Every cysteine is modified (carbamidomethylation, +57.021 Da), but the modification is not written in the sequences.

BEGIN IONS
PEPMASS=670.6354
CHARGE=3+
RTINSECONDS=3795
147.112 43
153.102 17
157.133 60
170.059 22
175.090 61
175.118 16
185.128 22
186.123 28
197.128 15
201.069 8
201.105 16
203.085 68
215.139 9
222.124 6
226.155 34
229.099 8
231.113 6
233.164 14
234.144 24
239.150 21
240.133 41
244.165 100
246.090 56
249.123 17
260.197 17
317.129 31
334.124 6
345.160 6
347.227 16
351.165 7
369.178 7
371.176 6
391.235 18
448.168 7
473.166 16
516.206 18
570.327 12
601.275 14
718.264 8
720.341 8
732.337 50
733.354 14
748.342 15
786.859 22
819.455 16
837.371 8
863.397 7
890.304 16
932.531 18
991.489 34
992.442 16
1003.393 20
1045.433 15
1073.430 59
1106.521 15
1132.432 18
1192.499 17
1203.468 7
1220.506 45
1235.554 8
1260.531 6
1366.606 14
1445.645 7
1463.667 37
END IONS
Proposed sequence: MAMNVPMEDMRSPEFPK
Certainty: secure
Monoisotopic mass: 2008.8879 Da
Share of listed intensity explained: 41%
Backbone bonds with an ion: 11 of 16
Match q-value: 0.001
Protein: Serine--glyoxylate aminotransferase (SAMN04488557_3114, A0A1I7NRR5)
Neutral mass: 2008.884 Da
Stretches of unproven order: M1-A2, M10-E14
Fragment matches: 147.112 y1, 244.165 y2, 391.235 y3, 991.489 y8, 1106.521 y9, 1235.554 y10, 1366.606 y11, 1463.667 y12, 732.337 y12(2+), 203.085 b2, 334.124 b3, 448.168 b4, 226.155 y2-H2O, 1445.645 y12-H2O, 1132.432 b10-H2O, 175.090 a2, 317.129 int(AMN), 345.160 int(MNV), 473.166 int(PMED)

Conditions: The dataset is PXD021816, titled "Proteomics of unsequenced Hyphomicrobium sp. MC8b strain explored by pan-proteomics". Sample species: Hyphomicrobium sp. MC8b. Conditions of this sample: strain: MC8b; material: cells; medium: mineral minimal medium; time: exponential phase; genome: PRJEB40967. The proteins underwent trypsin digestion. Mass spectrometer: Q Exactive HF.